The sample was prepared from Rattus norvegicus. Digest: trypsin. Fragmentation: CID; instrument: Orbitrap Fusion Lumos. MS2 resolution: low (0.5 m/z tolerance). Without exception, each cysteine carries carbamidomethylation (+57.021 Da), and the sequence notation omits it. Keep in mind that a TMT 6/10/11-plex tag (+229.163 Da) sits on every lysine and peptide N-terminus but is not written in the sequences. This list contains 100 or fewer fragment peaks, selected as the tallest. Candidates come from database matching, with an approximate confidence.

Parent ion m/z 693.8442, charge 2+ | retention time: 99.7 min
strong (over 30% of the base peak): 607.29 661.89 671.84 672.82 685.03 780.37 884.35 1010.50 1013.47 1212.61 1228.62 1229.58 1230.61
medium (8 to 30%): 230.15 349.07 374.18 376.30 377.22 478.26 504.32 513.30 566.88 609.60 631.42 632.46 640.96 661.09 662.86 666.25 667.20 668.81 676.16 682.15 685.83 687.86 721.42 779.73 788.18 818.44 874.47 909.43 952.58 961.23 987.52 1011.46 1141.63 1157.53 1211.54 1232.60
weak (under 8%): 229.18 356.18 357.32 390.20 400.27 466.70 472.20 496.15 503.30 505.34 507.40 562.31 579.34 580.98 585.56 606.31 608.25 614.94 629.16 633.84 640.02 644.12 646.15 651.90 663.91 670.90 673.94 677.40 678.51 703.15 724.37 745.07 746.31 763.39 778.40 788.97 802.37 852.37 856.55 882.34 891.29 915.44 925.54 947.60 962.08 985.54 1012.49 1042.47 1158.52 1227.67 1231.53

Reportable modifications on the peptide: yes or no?
Modifications to report: none.

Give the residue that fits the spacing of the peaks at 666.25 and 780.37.
The residue mass of asparagine (N) is 114.04, which matches the gap of 114.12.

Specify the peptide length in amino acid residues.
9 residues long.

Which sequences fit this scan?
FTENYEQAR
Estimated probability: 0.99

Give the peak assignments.
374.18 = y3, 503.30 = y4, 666.25 = y5, 780.37 = y6, 909.43 = y7, 1010.50 = y8, 377.22 = b1, 478.26 = b2, 607.29 = b3, 721.42 = b4, 884.35 = b5, 1013.47 = b6, 1141.63 = b7, 1212.61 = b8, 229.18 = y2-NH3, 356.18 = y3-H2O, 763.39 = y6-NH3, 579.34 = a3, 685.03 = parent-H2O 2+, 608.25 = b3 isotope, 1011.46 = y8 isotope

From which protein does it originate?
GDP-L-fucose synthase (Gfus, G3V762), residues 342 to 350.

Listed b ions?
b1, b2, b3, b4, b5, b6, b7 and b8.